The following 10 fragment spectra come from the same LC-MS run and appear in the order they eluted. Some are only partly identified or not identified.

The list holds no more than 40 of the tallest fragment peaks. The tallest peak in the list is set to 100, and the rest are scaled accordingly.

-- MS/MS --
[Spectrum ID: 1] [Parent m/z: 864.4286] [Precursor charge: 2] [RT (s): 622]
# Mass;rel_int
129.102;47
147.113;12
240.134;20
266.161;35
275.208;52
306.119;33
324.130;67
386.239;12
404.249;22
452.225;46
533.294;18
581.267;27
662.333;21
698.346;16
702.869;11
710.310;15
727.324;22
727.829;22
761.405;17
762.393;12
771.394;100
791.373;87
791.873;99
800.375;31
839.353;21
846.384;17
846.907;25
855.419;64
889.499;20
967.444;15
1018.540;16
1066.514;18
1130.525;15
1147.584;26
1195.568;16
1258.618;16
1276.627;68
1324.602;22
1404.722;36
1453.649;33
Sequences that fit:
#1 LDDYFIAEVEKEEK [tentative]
#2 MSEQYKVTLEDEKK [speculative]
Peak annotations under the best match:
b13^2 M+1 791.873
b13^2 791.373
precursor-H2O^2 855.419
y1-H2O 129.102
y5 662.333
y4 533.294
b9 1066.514
y6 761.405
b10 1195.568
b8 967.444
y1 147.113

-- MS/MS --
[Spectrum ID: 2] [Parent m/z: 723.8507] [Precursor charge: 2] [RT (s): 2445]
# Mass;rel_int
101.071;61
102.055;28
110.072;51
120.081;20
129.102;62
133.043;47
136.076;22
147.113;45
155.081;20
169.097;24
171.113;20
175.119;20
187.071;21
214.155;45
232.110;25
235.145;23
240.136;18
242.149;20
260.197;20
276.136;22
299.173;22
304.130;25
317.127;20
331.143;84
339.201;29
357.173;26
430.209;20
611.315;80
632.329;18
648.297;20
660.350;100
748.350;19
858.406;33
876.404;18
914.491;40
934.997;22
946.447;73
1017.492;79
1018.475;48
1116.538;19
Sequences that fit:
#1 LGC(+57.02)VAAQN(+0.98)GEDAIK [good]
#2 LGC(+57.02)VAAQ(+0.98)NGEDAIK [speculative]
Backbone bonds with an ion: 7 of 13
Source protein: Protein kinase C epsilon type (Prkce, P16054)
Protein's organism: Mus musculus
Peak annotations under the best match:
b3 331.143
y10 1017.492
y9 946.447
y1-H2O 129.102
Imm-Q 101.071
Imm-C(cam) 133.043
y1 147.113
Imm-E 102.055
b4 430.209
int. GC(+57.02)V 317.127
y2 260.197
b2 171.113
int. VAA 242.149
y6 632.329

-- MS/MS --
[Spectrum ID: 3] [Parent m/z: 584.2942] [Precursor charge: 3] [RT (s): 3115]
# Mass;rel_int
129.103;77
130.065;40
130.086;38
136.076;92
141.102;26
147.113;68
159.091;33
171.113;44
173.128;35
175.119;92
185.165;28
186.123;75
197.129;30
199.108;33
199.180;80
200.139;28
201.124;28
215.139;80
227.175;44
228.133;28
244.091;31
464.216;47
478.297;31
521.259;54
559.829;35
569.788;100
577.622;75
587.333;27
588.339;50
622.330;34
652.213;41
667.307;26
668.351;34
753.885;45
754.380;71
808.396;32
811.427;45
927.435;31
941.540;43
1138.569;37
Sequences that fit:
#1 QN(+0.98)GNC(+57.02)GYVLRPAIMR selected as M+1 [good]
Backbone bonds with an ion: 7 of 14
Source protein: Inactive phospholipase C-like protein 2 (Plcl2, Q8K394)
Protein's organism: Mus musculus
Peak annotations:
Imm-Y 136.076
y1 175.119
y13^2 M+1 754.380
y10^2 588.339
y13^2 753.885
y9^2 559.829
y11^2 668.351
y8^2 478.297
b2 244.091
y5 587.333

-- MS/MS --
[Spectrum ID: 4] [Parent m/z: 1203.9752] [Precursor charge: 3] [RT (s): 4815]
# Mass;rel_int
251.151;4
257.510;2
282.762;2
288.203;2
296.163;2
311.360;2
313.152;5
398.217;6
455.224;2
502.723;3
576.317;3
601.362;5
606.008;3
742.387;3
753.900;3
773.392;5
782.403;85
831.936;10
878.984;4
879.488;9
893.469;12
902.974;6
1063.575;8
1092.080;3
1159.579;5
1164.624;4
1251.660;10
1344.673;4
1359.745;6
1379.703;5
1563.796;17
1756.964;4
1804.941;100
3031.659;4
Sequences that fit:
#1 FLHAIM(+15.99)PSTFIPLYTMVAFTRIRYHEAVLR [speculative]
Peak annotations:
y17^2 1063.575
b3 398.217
y2 288.203

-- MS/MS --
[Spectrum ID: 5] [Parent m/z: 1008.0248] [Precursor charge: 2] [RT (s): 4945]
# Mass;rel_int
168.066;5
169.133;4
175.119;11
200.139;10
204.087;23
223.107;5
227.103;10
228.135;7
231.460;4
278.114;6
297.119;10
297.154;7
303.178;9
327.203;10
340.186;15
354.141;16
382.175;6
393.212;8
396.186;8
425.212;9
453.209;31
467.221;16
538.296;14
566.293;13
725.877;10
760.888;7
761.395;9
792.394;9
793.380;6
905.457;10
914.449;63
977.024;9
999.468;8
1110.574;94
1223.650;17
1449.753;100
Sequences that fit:
#1 GIVN(-17.03)GAAPELPVPTGGPMAGAR [speculative]
Peak annotations:
y15 1449.753
y12 1110.574
y10 914.449
y13 1223.650
int. PEL 340.186
a7 538.296
b7 566.293
y1 175.119
int. N(-17.03)GAA 297.119
int. PE 227.103
y16^2 M+1 761.395
y3 303.178
b9 792.394
int. GAAP 297.154
y16^2 760.888

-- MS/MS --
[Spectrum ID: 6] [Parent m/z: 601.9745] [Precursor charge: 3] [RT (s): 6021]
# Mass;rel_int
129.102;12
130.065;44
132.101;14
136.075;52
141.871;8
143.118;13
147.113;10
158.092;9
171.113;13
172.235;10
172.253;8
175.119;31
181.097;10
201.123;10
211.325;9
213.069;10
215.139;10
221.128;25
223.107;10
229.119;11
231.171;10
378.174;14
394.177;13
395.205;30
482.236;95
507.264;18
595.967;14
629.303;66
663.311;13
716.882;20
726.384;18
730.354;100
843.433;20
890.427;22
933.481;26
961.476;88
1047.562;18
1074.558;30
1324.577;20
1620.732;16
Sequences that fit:
#1 C(+39.99)PLPRPWALTFSYGR [fair]
Peak annotations:
y6 730.354
y4 482.236
b8 961.476
y5 629.303
Imm-Y 136.075
y1 175.119
y3 395.205
b9 1074.558
a8 933.481
b7 890.427
y12-H2O^2 716.882
y7 843.433
y3-NH3 378.174
precursor-H2O^3 595.967
int. LT 215.139
a2 213.069
y1-NH3 158.092

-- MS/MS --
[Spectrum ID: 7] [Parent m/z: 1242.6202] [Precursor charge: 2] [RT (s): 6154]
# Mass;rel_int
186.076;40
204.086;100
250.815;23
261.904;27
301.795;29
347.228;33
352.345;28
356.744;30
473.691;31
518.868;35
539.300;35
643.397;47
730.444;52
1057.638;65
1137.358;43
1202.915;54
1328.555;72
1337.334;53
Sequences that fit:
#1 SC(+57.02)YSLADQLELNPDFSRPSKR selected as M+1 [tentative]
Peak annotations:
y6 730.444
y5 643.397

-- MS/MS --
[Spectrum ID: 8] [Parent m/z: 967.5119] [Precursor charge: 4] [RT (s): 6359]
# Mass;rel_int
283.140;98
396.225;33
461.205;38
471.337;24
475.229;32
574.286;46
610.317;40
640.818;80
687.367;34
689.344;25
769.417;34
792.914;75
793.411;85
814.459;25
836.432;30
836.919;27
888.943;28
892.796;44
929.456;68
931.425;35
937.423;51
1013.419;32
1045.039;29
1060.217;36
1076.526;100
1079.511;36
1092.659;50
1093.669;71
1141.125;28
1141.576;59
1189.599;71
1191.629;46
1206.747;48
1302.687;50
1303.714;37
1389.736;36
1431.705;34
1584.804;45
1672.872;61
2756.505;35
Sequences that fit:
#1 TPDFLLSQSVDQLARPPSLSQPGQLIFC(+57.02)GSIDHLK selected as M+2 [fair]
#2 TPDFLLSQSVDQLARPPSLSQ(+0.98)PGQLIFC(+57.02)GSIDHLK selected as M+1 [speculative]
#3 TPDFLLSQSVDQ(+0.98)LARPPSLSQPGQLIFC(+57.02)GSIDHLK selected as M+1 [speculative]
Source protein: Protein FAM171A2 (Fam171a2, A2A699)
Protein's organism: Mus musculus
Peak annotations under the best match:
y9 1076.526
int. QPG 283.140
y14^2 M+1 793.411
y14^2 792.914
y10 1189.599
y8 929.456
y11 1302.687
b5 574.286
y14 1584.804
int. PPSLSQ 610.317
b4 461.205
y29^3 1060.217
b6 687.367
y7 769.417
int. PGQL 396.225
b15^2 836.432

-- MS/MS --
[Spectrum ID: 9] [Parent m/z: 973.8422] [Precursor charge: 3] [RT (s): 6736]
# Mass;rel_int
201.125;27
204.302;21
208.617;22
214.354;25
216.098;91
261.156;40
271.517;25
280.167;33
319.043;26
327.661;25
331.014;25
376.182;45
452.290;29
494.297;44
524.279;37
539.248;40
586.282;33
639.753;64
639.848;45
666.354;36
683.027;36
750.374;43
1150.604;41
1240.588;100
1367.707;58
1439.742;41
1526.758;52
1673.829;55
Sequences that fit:
#1 KSQTTGFPSLITIFSAPNYLDVYN(+0.98)NK [tentative]
Peak annotations:
y10 1240.588
y3 376.182
b7 750.374
y2 261.156
y4 539.248
b10^2 524.279
b6-NH3 586.282

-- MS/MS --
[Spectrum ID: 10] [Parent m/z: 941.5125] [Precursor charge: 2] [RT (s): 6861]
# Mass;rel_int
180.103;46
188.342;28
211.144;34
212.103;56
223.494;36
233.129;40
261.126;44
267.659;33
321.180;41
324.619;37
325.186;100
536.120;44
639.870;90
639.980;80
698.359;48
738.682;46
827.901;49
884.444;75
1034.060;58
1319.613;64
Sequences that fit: unassigned

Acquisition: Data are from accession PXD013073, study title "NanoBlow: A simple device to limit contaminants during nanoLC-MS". The sample comes from Mus musculus. Sample details: material: brain tryptic digest; dose: 100 ng peptide injected. The peptides come from proteins digested with trypsin. Instrument used: Q Exactive. Fragmentation used: HCD.